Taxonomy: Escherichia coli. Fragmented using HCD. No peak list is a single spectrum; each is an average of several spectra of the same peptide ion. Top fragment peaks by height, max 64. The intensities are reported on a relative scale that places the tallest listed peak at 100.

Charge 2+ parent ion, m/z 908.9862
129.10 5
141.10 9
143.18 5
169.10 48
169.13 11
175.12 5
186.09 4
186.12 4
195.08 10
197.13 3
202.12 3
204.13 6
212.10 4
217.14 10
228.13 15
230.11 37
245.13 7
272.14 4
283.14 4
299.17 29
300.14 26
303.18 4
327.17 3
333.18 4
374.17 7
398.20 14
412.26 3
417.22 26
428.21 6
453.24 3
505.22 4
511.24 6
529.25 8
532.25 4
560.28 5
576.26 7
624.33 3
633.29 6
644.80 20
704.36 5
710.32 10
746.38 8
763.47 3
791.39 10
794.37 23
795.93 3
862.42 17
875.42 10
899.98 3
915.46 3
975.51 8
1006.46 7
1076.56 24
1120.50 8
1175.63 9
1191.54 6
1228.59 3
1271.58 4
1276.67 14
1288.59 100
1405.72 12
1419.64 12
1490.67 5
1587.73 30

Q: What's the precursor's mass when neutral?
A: 1815.958 Da, where the mass equals 2 times (m/z − 1.00728).

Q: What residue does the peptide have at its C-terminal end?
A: The residue is lysine (K).

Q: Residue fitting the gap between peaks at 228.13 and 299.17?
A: The residue matching the gap of 71.04 is alanine (A), residue mass 71.04.

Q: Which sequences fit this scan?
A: INALETVTIASKAGDEGK (confidence 0.99)

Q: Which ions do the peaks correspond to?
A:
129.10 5 y1-H2O
141.10 9 none
143.18 5 none
169.10 48 none
169.13 11 none
175.12 5 none
186.09 4 none
186.12 4 y2-H2O
195.08 10 none
197.13 3 none
202.12 3 none
204.13 6 y2
212.10 4 none
217.14 10 none
228.13 15 b2
230.11 37 none
245.13 7 none
272.14 4 none
283.14 4 none
299.17 29 b3
300.14 26 none
303.18 4 none
327.17 3 none
333.18 4 y3
374.17 7 none
398.20 14 none
412.26 3 b4
417.22 26 none
428.21 6 internal NALE
453.24 3 none
505.22 4 y5
511.24 6 none
529.25 8 none
532.25 4 none
560.28 5 none
576.26 7 y6
624.33 3 b6-H2O
633.29 6 none
644.80 20 none
704.36 5 y7
710.32 10 none
746.38 8 none
763.47 3 none
791.39 10 y8
794.37 23 none
795.93 3 none
862.42 17 y9
875.42 10 none
899.98 3 precursor-H2O(2+)
915.46 3 none
975.51 8 y10
1006.46 7 none
1076.56 24 y11
1120.50 8 none
1175.63 9 y12
1191.54 6 none
1228.59 3 none
1271.58 4 none
1276.67 14 y13
1288.59 100 none
1405.72 12 y14
1419.64 12 none
1490.67 5 none
1587.73 30 none